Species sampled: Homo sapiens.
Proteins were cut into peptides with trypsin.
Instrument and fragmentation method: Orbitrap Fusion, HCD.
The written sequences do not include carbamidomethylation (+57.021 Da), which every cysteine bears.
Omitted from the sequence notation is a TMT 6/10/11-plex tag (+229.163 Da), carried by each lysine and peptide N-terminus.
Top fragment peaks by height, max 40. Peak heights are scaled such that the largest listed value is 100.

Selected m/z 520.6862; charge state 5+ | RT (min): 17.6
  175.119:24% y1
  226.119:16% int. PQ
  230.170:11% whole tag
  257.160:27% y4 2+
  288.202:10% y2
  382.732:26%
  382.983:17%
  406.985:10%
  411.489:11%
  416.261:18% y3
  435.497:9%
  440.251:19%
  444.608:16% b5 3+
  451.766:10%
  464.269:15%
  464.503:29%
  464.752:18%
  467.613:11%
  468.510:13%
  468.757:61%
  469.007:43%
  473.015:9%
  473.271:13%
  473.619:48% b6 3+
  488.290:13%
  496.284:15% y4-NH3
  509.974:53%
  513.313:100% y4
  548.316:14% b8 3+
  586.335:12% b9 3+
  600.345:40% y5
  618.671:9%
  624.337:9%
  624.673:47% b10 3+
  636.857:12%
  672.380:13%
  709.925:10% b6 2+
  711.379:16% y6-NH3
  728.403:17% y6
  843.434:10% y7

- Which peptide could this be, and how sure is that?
  EKKEESHSNDQSPQIR
Certainty: 99%

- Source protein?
  Echinoderm microtubule-associated protein-like 4 (EML4, Q9HC35), residues 127 to 142.